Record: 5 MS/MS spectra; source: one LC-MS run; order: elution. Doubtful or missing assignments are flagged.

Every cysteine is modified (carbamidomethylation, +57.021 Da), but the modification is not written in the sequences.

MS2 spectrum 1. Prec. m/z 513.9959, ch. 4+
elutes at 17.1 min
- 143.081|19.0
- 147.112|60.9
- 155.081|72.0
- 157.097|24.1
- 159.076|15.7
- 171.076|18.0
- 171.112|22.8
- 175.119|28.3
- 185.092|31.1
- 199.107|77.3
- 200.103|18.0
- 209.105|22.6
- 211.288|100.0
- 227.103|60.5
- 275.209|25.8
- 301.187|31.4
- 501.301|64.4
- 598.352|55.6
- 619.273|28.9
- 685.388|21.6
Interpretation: TPSPKEEDEEPESPPEKK
Conf.: good
Modifications: none; Formula: C87H137N21O36; Theoretical neutral mass: 2051.9535 Da; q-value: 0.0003; Species: Homo sapiens
Marked peaks:
147.112 y1
275.209 y2
501.301 y4
598.352 y5
685.388 y6
199.107 b2
171.112 a2
157.097 int(PS-CO)
185.092 int(PS)
227.103 int(EP)

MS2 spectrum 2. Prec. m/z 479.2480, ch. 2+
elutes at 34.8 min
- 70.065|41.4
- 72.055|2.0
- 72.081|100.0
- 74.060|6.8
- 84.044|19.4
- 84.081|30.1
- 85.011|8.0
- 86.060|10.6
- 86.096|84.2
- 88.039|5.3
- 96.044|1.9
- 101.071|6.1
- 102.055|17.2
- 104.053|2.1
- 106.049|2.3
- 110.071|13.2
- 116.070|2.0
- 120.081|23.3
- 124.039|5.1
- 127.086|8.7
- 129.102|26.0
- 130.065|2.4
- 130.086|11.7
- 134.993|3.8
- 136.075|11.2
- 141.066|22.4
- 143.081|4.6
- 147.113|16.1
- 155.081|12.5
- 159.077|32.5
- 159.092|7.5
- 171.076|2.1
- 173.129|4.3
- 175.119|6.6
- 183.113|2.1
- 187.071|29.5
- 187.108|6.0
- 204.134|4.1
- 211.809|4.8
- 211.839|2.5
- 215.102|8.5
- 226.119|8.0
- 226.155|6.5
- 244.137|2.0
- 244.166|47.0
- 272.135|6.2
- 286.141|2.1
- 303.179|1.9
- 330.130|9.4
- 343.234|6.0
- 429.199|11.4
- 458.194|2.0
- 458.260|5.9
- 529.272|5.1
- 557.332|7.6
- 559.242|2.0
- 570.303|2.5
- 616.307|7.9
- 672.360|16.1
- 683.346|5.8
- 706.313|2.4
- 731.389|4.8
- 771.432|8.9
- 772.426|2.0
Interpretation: GEVDVDVPK
Conf.: firm
Modifications: none; Formula: C41H68N10O16; Theoretical neutral mass: 956.4815 Da; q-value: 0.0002; Species: Homo sapiens
Marked peaks:
147.113 y1
244.166 y2
343.234 y3
458.260 y4
557.332 y5
672.360 y6
771.432 y7
187.071 b2
286.141 b3
129.102 y1-H2O
130.086 y1-NH3
226.155 y2-H2O
159.077 a2
187.108 int(VD-CO)
215.102 int(VD)
330.130 int(DVD)
429.199 int(VDVD)
70.065 Imm-P
72.081 Imm-V
84.044 Imm-E-H2O
84.081 Imm-K-NH3
88.039 Imm-D
102.055 Imm-E

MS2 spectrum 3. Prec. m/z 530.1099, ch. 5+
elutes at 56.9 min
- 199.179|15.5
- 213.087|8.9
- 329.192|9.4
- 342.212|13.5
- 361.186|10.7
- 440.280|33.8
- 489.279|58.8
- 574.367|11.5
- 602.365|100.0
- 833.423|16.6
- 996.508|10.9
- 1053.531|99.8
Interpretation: KNVFIIGATNRPDIIDPAILRPGR
Conf.: tentative
Marked peaks:
329.192 y3
440.280 y8(2+)
342.212 b3
489.279 b4
602.365 b5
574.367 a5
213.087 int(PD)
361.186 int(NVF)

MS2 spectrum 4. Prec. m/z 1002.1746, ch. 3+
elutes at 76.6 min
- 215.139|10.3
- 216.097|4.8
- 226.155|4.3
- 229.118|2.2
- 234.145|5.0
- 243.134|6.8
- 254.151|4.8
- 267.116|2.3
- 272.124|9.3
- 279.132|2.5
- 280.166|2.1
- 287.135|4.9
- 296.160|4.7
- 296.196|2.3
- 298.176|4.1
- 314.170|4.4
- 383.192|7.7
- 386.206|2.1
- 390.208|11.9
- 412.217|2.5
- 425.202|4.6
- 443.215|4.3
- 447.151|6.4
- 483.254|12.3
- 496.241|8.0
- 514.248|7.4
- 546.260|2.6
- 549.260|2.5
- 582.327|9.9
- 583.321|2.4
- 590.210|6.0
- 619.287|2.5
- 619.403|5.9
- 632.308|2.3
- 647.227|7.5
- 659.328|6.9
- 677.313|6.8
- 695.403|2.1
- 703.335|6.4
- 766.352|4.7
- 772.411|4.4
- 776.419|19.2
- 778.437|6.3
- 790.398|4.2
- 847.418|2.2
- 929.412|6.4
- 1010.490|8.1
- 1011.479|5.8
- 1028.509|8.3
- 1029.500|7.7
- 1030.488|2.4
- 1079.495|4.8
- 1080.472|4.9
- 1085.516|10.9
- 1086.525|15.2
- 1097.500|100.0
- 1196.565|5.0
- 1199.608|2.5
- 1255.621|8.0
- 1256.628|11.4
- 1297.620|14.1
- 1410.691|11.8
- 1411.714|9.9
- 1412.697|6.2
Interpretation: ETAEAYLGQPVKHAVITVPAYFNDSQR
Conf.: good
Modifications: none; Formula: C135H206N36O42; Theoretical neutral mass: 3003.5090 Da; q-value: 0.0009; Species: Homo sapiens
Marked peaks:
390.208 y3
619.287 y5
766.352 y6
929.412 y7
1097.500 y9
549.260 y9(2+)
1196.565 y10
1297.620 y11
1410.691 y12
1079.495 y9-H2O
1080.472 y9-NH3
272.124 int(AEA)
280.166 int(TVP-H2O)
298.176 int(TVP)

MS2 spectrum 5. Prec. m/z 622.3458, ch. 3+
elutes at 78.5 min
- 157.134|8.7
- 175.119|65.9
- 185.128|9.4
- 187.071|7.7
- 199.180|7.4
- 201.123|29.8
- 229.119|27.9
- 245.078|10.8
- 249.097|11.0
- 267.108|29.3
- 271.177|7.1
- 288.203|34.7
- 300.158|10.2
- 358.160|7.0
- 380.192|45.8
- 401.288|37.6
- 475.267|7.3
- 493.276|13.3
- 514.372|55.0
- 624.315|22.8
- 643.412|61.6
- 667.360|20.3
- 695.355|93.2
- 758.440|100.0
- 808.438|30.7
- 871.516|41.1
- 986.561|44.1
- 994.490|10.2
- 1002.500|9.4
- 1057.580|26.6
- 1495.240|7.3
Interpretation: EHLLMALADLDELLIR
Conf.: firm
Modifications: none; Formula: C83H141N21O25S; Theoretical neutral mass: 1864.0128 Da; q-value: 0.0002; Species: Homo sapiens
Marked peaks:
175.119 y1
288.203 y2
401.288 y3
514.372 y4
643.412 y5
758.440 y6
871.516 y7
986.561 y8
1057.580 y9
267.108 b2
380.192 b3
493.276 b4
624.315 b5
695.355 b6
808.438 b7
994.490 b9
271.177 y2-NH3
249.097 b2-H2O
475.267 b4-H2O
667.360 a6
157.134 int(AL-CO)
185.128 int(AL)
187.071 int(AD)
201.123 int(DL-CO)
229.119 int(DL)
245.078 int(DE)
300.158 int(LAD)
358.160 int(LDE)

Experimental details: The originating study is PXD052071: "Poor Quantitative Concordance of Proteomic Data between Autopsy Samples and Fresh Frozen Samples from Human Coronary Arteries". The sample is from Homo sapiens. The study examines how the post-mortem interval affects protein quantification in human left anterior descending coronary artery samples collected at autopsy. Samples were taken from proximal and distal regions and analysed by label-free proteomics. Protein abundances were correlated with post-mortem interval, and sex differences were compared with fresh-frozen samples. Conditions of this sample: material: left anterior descending coronary artery, proximal segment. Digestion protease: trypsin. Fragmentation by HCD; spectra measured on Q Exactive HF.